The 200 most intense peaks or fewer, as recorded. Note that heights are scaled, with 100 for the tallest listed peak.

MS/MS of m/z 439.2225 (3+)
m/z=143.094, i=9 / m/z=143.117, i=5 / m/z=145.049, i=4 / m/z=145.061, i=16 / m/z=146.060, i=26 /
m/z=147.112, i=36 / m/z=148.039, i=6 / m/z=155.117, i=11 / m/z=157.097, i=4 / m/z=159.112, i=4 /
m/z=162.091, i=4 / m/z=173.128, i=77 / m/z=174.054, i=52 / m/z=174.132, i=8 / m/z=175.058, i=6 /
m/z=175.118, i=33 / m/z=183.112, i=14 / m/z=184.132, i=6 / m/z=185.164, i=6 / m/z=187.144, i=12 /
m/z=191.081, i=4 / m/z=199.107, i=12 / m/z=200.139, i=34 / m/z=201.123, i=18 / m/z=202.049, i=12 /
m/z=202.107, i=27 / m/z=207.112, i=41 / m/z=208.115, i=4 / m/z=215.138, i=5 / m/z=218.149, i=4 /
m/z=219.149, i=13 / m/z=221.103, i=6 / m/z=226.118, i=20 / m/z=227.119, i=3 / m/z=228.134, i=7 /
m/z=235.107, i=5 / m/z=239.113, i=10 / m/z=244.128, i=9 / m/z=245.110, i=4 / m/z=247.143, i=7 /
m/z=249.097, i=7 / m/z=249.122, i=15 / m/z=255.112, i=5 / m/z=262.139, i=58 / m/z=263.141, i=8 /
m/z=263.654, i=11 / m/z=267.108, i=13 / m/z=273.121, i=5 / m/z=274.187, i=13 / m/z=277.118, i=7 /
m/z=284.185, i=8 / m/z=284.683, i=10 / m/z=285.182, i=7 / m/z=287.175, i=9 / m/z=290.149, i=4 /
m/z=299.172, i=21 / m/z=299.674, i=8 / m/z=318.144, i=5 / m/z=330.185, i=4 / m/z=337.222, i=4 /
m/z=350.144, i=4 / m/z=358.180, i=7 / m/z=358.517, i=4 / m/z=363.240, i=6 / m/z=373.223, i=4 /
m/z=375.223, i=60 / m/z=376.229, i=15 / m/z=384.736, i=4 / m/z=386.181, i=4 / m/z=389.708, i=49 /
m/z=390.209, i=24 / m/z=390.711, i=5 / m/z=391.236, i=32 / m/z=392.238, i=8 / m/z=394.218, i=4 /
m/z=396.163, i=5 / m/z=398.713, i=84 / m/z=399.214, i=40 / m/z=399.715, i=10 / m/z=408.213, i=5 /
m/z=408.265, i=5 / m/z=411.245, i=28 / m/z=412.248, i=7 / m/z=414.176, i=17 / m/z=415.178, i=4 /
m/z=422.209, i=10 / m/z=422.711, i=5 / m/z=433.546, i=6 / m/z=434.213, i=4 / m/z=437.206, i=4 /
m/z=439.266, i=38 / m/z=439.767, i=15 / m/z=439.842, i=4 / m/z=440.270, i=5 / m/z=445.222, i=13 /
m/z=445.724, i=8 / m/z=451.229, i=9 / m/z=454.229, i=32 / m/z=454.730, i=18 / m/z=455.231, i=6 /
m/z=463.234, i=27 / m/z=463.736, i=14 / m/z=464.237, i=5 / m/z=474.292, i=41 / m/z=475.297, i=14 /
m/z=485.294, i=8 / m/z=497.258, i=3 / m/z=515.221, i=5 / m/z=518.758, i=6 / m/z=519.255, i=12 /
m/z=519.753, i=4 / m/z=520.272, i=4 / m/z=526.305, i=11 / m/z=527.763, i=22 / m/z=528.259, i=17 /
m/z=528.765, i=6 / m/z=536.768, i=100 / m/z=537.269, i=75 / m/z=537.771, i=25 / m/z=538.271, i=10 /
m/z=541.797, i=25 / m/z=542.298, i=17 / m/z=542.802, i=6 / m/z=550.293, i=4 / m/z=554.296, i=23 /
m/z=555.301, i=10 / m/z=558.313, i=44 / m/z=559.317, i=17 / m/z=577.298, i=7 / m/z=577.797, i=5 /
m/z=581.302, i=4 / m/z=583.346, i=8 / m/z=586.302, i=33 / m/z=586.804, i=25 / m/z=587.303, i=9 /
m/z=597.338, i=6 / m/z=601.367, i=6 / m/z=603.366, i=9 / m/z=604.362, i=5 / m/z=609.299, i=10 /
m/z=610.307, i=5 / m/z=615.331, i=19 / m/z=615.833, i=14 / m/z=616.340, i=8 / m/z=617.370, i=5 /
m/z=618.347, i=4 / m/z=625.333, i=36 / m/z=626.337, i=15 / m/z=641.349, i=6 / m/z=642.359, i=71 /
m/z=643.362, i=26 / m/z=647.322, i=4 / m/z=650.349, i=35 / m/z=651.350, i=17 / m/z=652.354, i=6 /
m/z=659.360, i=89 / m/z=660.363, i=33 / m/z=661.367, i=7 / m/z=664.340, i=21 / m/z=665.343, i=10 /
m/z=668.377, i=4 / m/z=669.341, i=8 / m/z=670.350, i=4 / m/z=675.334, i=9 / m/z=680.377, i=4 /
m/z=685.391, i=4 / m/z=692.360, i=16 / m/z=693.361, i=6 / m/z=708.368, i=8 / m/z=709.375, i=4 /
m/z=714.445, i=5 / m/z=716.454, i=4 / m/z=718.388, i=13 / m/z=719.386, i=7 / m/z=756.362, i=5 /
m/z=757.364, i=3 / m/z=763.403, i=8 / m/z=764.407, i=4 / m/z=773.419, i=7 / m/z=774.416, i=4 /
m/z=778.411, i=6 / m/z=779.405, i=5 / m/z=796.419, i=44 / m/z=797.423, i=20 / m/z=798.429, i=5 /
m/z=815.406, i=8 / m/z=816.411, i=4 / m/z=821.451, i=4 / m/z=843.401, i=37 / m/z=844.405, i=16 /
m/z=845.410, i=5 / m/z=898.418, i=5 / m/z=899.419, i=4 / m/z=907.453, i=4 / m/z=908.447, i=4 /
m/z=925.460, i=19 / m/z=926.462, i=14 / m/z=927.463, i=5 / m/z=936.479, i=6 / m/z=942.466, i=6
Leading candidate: (carb)-TVFEHTFHVR
Confidence: very high
Formula: C60H86N18O16 | Intensity explained: 40% | Bonds covered: 9 of 9 | Protein match: Glycine--tRNA ligase (GARS1, P41250) | Precursor neutral mass: 1314.646 Da | Order not shown by the fragments: none
Matched peaks:
145.061,b1
175.118,y1
226.118,b2-H2O
227.119,b2-H2O isotope
244.128,b2
274.187,y2
330.185,y5^2
358.180,y8^3
358.517,y8^3 isotope
386.181,int HTF
389.708,y6-H2O^2
390.209,y6-H2O^2 isotope
390.711,y6-H2O^2 2nd isotope
394.218,y3-NH3
396.163,int FEH-H2O
398.713,y6^2
399.214,y6^2 isotope
399.715,y6^2 2nd isotope
411.245,y3
412.248,y3 isotope
414.176,int FEH
415.178,int FEH isotope
433.546,precursor-NH3^3
454.229,y7-H2O^2
454.730,y7-H2O^2 isotope
455.231,y7-H2O^2 2nd isotope
463.234,y7^2
463.736,y7^2 isotope
464.237,y7^2 2nd isotope
515.221,int FEHT
527.763,y8-H2O^2
528.259,y8-H2O^2 isotope
528.765,y8-H2O^2 2nd isotope
536.768,y8^2
537.269,y8^2 isotope
537.771,y8^2 2nd isotope
538.271,y8^2 3rd isotope
558.313,y4
559.317,y4 isotope
577.298,y9-H2O^2
577.797,y9-H2O^2 isotope
586.302,y9^2
586.804,y9^2 isotope
587.303,y9^2 2nd isotope
641.349,y5-H2O
659.360,y5
660.363,y5 isotope
661.367,y5 2nd isotope
778.411,y6-H2O
796.419,y6
797.423,y6 isotope
798.429,y6 2nd isotope
907.453,y7-H2O
925.460,y7
926.462,y7 isotope
927.463,y7 2nd isotope

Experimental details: This one is from Homo sapiens. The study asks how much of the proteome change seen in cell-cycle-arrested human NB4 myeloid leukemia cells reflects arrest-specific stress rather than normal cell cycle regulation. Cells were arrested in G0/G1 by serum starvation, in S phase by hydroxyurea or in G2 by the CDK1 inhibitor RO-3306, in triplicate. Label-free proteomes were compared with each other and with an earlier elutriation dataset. Sample details: strain: NB4; material: cells; medium: RPMI-1640; method: label-free nanoLC-MS/MS, Q Exactive, Top10 HCD. Precursor fragmentation: HCD.